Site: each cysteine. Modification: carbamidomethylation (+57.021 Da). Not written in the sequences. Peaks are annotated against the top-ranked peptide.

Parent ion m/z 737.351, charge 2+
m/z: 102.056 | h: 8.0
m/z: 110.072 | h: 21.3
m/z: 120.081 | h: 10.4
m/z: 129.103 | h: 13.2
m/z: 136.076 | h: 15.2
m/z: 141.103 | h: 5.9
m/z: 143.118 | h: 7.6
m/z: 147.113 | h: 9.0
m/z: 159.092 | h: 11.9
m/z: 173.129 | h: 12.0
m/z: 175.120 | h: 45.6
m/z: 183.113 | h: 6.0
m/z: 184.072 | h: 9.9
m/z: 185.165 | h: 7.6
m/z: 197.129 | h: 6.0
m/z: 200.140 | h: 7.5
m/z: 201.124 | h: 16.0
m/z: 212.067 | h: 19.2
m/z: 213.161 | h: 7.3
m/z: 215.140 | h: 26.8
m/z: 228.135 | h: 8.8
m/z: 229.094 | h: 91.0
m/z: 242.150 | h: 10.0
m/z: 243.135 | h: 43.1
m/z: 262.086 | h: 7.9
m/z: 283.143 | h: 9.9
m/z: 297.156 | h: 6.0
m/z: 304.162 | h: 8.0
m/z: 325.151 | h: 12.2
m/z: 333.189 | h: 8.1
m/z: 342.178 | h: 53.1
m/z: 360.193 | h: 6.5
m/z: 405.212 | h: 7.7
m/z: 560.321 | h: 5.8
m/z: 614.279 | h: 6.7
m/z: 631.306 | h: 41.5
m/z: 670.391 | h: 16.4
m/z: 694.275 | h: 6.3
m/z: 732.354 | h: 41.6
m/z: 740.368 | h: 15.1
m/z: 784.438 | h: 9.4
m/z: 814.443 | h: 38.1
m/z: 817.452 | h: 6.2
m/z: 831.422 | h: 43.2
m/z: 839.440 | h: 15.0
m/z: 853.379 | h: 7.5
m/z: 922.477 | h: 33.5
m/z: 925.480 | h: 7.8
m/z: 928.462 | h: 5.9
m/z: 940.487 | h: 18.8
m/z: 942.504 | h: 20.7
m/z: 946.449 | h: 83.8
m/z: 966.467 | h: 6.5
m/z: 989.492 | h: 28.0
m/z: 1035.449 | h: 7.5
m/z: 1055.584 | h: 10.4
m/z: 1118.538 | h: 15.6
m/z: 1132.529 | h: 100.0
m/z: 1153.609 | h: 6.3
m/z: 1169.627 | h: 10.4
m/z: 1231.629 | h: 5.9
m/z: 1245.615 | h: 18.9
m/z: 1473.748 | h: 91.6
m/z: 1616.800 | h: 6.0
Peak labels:
y1 +R 175.120
y2 +E 304.162
y3 +T 405.212
y5 +PE 631.306
y6 +T 732.354
y7 +V 831.422
y8 +D 946.449
y9 +W 1132.529
y10 +L 1245.615
b2 +NN 229.094
b3 +L 342.178
y5-NH3 614.279
b2-NH3 212.067
b3-NH3 325.151
int(VT-CO) 173.129
int(VT-H2O) 183.113
int(NL-CO) 200.140
int(VT) 201.124
int(NL) 228.135
imm E 102.056
imm W 159.092
Proposed sequence: NNLWDVTPETER 0.99
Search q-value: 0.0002
Observed mass: 1472.687 Da
Residues the ladder does not order: P8-E9

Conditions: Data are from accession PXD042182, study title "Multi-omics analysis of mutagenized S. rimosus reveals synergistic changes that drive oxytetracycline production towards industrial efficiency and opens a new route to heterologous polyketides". Species of origin: Streptomyces rimosus subsp. rimosus. The sample: material: cells. Proteins were proteolysed with trypsin. Recorded on Q Exactive HF. Charge deconvolution was applied to those fragments whose charge was readable.